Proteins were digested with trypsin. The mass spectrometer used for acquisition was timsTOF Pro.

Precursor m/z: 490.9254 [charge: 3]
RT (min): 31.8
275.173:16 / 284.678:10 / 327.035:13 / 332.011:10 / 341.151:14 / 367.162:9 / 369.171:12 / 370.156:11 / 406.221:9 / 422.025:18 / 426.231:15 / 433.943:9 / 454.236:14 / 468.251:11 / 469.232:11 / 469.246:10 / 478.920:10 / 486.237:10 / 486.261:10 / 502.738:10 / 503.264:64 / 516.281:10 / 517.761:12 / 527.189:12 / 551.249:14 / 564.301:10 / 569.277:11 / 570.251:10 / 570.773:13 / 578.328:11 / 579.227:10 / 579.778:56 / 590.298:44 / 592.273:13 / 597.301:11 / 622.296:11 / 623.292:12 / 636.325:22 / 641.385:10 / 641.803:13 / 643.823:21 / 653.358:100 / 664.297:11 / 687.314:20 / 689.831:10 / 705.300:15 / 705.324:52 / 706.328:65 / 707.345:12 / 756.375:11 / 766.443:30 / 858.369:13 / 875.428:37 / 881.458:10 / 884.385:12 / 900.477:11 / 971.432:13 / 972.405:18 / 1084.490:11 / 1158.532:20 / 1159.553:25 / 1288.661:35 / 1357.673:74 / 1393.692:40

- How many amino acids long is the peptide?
  15 residues in total.

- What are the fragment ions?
  275.173 y(3)+; 503.264 y(5)+; 590.298 y(6)+; 705.324 y(7)+; 875.428 y(9)+; 502.738 y(10)++; 1158.532 y(12)+; 579.778 y(12)++; 643.823 y(13)++; 1357.673 y(14)+; 653.358 b(7)+; 766.443 b(8)+; 881.458 b(9)+; 486.237 y(5)-NH3+; 687.314 y(7)-H2O+; 570.773 y(12)-H2O++; 578.328 b(6)-H2O+; 636.325 b(7)-NH3+

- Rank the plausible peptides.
  LAKPGEGLDSPMGAK (confidence 0.99)

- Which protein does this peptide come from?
  SH3 and multiple ankyrin repeat domains protein 2 (SHANK2, Q9UPX8), residues 1639 to 1653.

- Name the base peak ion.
  The peak at m/z 653.358 belongs to b(7)+, i.e. the first 7 residues (LAKPGEG), charge 1+.

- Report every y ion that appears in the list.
  y3, y5, y6, y7, y9, y10, y12, y13 and y14.

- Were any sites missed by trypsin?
  There are none.